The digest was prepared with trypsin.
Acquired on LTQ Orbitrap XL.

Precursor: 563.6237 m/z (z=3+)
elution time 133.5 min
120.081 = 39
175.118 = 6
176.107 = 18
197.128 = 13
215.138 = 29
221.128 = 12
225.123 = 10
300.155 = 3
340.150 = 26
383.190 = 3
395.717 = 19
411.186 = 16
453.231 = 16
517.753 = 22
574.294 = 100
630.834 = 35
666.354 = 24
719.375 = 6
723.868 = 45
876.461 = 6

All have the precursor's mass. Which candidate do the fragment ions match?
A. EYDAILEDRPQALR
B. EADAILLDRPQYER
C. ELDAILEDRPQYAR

C, i.e. ELDAILEDRPQYAR. Ion matches (b and y): 1 for A, 1 for B and 8 for C.

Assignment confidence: very high
Fragment matches: {"y1": 175.118, "a2": 215.138, "b2-18": 225.123, "internal LDA": 300.155, "b3-18": 340.150, "y6^2": 395.717, "b4-18": 411.186, "y7^2": 453.231, "y8^2": 517.753, "y9^2": 574.294, "y10^2": 630.834, "y11^2": 666.354, "y12^2": 723.868}